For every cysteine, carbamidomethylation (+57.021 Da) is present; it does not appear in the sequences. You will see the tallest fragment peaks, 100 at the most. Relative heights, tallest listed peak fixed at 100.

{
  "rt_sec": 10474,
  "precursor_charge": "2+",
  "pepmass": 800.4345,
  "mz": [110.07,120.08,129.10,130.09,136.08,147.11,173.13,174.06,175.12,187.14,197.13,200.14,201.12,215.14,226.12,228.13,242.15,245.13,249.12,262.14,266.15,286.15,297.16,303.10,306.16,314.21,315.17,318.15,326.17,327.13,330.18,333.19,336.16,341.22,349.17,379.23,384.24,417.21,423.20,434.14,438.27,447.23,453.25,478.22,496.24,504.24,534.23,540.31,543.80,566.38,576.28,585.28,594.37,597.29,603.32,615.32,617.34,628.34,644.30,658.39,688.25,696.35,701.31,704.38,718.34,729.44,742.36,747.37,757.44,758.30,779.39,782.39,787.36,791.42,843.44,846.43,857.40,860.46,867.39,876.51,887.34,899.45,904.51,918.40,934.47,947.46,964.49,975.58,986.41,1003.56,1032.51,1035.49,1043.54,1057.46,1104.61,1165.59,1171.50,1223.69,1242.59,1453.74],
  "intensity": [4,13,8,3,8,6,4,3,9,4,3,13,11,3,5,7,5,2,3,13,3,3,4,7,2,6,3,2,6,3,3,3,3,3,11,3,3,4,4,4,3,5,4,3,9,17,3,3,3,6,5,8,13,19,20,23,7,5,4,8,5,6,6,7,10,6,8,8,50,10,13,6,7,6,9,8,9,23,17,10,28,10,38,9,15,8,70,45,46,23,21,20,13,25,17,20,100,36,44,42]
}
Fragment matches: y1 (147.11); y2 (262.14); y3 (349.17); y4 (496.24); y5 (597.29); y6 (696.35); y7 (843.44); b3 (384.24); b5 (594.37); b6 (757.44); b6(2+) (379.23); b7 (904.51); b8 (1003.56); b9 (1104.61); b12 (1453.74); y1-18 (129.10); y1-17 (130.09); y4-18 (478.22); b9-18(2+) (543.80); b10-18(2+) (617.34); a5 (566.38); a6 (729.44); a7 (876.51); a8 (975.58); parent-18(2+) (791.42); TFS-18 internal (318.15); TFS internal (336.16); NIPI internal (438.27); imm F (120.08); imm Y (136.08)
Suggested sequence: RNIPIYFVTFSDK
Posterior probability: 99%
Mods: none; Chemical formula: C76H114N18O20; Calculated mass: 1598.8457 Da; Mass error: +5.5 ppm; Cleavages seen: 9 of 12; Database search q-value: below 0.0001; Protein: Rhoptry protein ROP9 (BN1205_103560, A0A125YHP1); Position in protein: 221-233; Protein's organism: Toxoplasma gondii; Neutral mass: 1598.854 Da; Order taken from the database: R1-I3, P4-I5

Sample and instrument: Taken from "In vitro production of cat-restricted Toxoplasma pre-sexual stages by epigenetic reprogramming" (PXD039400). The study covers Homo sapiens and Toxoplasma gondii RH. Infected human fibroblasts were lysed in cell lysis buffer. Proteins were stacked on a NuPAGE gel and digested in-gel with trypsin. NanoLC-MS/MS used a 200 cm µPAC column, a 360-min gradient and a Q Exactive HF. Sample conditions: strain: RH AP2XII-1 mAID / AP2XI-2 mAID; material: infected human foreskin fibroblast cells; genotype: AP2XII-1 and AP2XI-2 conditional double knockdown (auxin-inducible degron); treatment: indole-3-acetic acid (AP2 depletion); time: 48 h; medium: DMEM with 10% fetal bovine serum. The protease here was trypsin. Which instrument? Q Exactive HF.